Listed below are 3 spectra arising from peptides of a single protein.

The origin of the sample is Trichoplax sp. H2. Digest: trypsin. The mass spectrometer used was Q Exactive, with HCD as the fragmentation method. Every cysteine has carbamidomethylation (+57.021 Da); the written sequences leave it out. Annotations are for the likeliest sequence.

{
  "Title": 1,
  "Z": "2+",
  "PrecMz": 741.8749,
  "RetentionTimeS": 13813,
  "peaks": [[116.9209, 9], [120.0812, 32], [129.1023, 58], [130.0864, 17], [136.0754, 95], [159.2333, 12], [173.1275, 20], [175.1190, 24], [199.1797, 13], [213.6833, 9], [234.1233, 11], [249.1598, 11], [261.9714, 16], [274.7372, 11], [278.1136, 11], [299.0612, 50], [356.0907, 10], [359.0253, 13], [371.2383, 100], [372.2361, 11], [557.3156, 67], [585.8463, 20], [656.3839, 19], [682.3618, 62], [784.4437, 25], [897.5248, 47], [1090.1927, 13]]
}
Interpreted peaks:
136.0754 → immonium Y
175.1190 → y1
371.2383 → y3
557.3156 → y4
656.3839 → y5
784.4437 → y6
897.5248 → y7
First choice: SSYTM[Oxidation]LQVWPVR (very strong)

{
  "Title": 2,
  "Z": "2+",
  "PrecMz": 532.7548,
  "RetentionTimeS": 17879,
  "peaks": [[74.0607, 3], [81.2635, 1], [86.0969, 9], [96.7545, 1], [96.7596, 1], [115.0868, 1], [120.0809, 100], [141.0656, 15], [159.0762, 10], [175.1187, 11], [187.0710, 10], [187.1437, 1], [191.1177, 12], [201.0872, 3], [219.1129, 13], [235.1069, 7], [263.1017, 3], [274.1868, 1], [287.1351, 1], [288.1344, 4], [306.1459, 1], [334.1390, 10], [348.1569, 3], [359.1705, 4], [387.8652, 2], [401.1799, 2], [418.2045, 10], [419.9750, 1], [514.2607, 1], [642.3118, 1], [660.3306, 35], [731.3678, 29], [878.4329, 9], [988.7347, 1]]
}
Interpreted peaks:
86.0969 → immonium L/I
120.0809 → immonium F
159.0762 → a2
175.1187 → y1
187.0710 → b2
191.1177 → int(FA-CO)
201.0872 → int(AE)
219.1129 → int(FA)
235.1069 → int(DF-CO)
263.1017 → int(DF)
287.1351 → y2-NH3
306.1459 → a3
334.1390 → b3
348.1569 → int(FAE)
401.1799 → y3-NH3
418.2045 → y3
514.2607 → y4-NH3
660.3306 → y5
731.3678 → y6
878.4329 → y7
First choice: ADFAELNER (very strong)

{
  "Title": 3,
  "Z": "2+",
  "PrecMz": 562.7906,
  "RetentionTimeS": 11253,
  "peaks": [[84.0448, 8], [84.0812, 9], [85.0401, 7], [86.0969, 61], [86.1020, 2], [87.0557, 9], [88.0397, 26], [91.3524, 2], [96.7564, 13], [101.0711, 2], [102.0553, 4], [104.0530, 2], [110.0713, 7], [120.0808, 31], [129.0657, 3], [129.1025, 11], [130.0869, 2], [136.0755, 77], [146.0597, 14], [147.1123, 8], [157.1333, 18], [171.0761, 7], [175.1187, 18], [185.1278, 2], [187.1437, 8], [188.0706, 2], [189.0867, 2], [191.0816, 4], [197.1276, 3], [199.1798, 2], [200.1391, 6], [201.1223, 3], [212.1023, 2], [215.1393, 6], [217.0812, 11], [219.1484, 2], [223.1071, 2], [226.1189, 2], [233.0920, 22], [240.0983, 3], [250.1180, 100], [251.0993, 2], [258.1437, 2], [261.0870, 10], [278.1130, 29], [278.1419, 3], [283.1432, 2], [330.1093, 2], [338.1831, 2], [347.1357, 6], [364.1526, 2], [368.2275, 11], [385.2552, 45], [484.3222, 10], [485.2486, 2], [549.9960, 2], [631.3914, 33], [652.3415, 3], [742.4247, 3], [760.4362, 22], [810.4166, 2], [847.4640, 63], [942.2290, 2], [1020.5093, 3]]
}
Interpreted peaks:
84.0448 → immonium E-H2O
86.0969 → immonium L/I
87.0557 → a1
102.0553 → immonium E
120.0808 → immonium F
136.0755 → immonium Y
175.1187 → y1
189.0867 → int(SE-CO)
197.1276 → int(VP)
217.0812 → int(SE)
250.1180 → a2
261.0870 → b2-NH3
278.1130 → b2
347.1357 → b3-H2O
364.1526 → int(SEF)
368.2275 → y3-NH3
385.2552 → y3
484.3222 → y4
631.3914 → y5
742.4247 → y6-H2O
760.4362 → y6
847.4640 → y7
First choice: NYSEFVPLR (very strong)

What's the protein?
H(+)-transporting two-sector ATPase (TRIADDRAFT_50246, B3RW75, Trichoplax adhaerens).

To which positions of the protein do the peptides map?
SSYTMLQVWPVR (181-192), NYSEFVPLR (448-456), ADFAELNER (579-587).

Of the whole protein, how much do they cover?
30 of 597 residues covered (5%).